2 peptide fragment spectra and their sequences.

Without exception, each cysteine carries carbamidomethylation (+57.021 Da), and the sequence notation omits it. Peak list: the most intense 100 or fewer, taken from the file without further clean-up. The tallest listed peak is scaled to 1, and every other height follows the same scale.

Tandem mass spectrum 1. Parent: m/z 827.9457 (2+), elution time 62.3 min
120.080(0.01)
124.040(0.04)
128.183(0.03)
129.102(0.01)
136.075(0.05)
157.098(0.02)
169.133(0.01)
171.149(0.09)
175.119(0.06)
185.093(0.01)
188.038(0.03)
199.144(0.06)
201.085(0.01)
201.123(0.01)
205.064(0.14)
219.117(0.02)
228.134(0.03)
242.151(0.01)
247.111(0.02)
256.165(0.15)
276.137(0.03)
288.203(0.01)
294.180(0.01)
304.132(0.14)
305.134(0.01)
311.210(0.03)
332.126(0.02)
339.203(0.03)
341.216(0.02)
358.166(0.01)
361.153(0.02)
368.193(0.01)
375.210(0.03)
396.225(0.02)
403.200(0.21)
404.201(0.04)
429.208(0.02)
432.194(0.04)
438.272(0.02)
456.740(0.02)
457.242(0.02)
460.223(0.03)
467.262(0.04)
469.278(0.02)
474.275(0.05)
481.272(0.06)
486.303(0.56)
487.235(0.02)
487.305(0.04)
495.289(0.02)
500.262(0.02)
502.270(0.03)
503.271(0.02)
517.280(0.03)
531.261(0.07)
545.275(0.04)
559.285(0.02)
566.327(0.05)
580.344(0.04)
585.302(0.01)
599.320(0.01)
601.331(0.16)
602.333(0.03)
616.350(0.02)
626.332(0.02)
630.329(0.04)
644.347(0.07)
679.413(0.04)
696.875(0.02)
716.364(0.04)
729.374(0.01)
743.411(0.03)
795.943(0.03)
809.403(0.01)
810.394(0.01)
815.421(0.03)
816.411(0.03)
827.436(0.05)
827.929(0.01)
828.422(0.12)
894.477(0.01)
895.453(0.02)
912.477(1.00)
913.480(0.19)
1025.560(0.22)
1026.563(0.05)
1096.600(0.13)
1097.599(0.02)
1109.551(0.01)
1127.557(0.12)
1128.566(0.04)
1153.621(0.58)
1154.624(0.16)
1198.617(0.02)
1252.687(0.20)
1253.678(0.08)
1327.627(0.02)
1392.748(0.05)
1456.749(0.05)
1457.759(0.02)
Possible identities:
1. VVGM(+15.99)VGALPVDDPTLR (0.99)
Modifications: oxidation on M4
Intensity explained: 77%
Cleavages seen: 13 of 15
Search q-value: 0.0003
Measured neutral mass: 1653.877 Da
Order not fixed by the main ion series: P13-T14
What each peak is: y8 (912.48) | y11 (1153.62) | y4 (486.30) | y9 (1025.56) | b4 (403.20) | y12 (1252.69) | y8+i (913.48) | y5 (601.33) | y11+i (1154.62) | b3 (256.17) | internal VGM(+15.99) (304.13) | internal GM(+15.99) (205.06) | y10 (1096.60) | a2 (171.15) | y1 (175.12) | b2 (199.14) | a5 (474.28) | y9+i (1026.56) | y14 (1456.75) | b7-CH4SO (566.33) | y14-CH4SO (1392.75) | b8-CH4SO (679.41) | b4+i (404.20) | y4+i (487.31) | b7 (630.33) | y6 (716.36) | internal VGA (228.13) | a7 (602.33) | b8 (743.41) | y7 (815.42) | prec-CH4SO²⁺ (795.94) | b5 (502.27) | b4-CH4SO (339.20) | y10+i (1097.60) | y8²⁺ (456.74) | internal VGAL (341.22) | y4-NH3 (469.28) | y8²⁺+i (457.24) | internal GM(+15.99)VG (361.15) | b6-CH4SO (495.29) | b5-CH4SO (438.27) | y8-NH3 (895.45) | b6 (559.29) | y14+i (1457.76) | internal VG (157.10) | internal M(+15.99)V (247.11) | internal M(+15.99)V-CO (219.12) | internal GAL (242.15) | internal VG-CO (129.10) | y2 (288.20) | internal VGM(+15.99)+i (305.13)

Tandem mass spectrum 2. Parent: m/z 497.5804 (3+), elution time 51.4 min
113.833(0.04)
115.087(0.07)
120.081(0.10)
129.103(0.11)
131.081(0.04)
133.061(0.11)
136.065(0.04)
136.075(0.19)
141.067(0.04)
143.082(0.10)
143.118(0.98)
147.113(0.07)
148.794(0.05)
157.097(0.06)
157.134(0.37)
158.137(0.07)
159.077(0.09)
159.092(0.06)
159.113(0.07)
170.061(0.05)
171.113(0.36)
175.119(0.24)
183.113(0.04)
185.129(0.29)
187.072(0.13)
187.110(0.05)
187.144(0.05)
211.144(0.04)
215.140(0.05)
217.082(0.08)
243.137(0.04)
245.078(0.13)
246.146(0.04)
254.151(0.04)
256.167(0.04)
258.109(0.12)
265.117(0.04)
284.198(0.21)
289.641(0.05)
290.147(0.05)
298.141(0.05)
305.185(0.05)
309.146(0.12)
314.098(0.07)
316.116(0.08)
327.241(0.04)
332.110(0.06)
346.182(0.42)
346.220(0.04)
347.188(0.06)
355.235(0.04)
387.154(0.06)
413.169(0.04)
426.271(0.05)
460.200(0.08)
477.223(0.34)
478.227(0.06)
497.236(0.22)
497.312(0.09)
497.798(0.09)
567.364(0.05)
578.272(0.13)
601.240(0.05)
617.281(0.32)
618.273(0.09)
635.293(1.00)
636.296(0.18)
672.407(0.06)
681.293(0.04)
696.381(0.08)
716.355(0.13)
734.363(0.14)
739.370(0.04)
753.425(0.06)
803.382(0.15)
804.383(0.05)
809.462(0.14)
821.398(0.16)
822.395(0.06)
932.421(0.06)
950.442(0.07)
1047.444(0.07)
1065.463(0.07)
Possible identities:
1. GILAADESVGTMGNR (0.99)
Modifications: none
Intensity explained: 79%
Cleavages seen: 12 of 14
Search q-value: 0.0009
Measured neutral mass: 1489.719 Da
Order not fixed by the main ion series: G1-I2, G13-N14
What each peak is: y6 (635.29) | a2 (143.12) | y3 (346.18) | internal LA-CO (157.13) | b2 (171.11) | y4 (477.22) | y6-H2O (617.28) | internal LA (185.13) | y1 (175.12) | b3 (284.20) | y6+i (636.30) | y8 (821.40) | y8-H2O (803.38) | y7 (734.36) | y7-H2O (716.36) | y5 (578.27) | internal DE (245.08) | internal AD (187.07) | y6-H2O²⁺ (309.15) | internal AAD (258.11) | internal VG-CO (129.10) | internal AA (143.08) | y6-NH3 (618.27) | internal GT (159.08) | internal ES (217.08) | y4-NH3 (460.20) | internal ADE (316.12) | y10-H2O (1047.44) | y10 (1065.46) | internal AA-CO (115.09) | internal LA-CO+i (158.14) | y9 (950.44) | internal DES-H2O (314.10) | internal SV-CO (159.11) | internal AADE (387.15) | internal DES (332.11) | internal VG (157.10) | y4+i (478.23) | y8+i (822.40) | y9-H2O (932.42) | y3+i (347.19) | b5 (426.27) | y5²⁺ (289.64) | internal SV (187.11) | y8-H2O+i (804.38) | b8-H2O (739.37) | a4 (327.24) | internal LAA (256.17) | internal GT-H2O (141.07) | internal GT-CO (131.08) | b4 (355.24)

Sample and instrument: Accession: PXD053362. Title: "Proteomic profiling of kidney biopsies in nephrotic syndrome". The sample was prepared from Homo sapiens. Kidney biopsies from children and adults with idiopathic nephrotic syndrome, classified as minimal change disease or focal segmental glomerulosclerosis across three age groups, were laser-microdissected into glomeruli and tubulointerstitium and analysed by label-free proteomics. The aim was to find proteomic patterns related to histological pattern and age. Experimental condition: material: laser-microdissected kidney biopsy tissue (FFPE); clinical group: idiopathic nephrotic syndrome. enzyme=trypsin. Mass spectrometer: Orbitrap Exploris 480. Fragmentation method: HCD.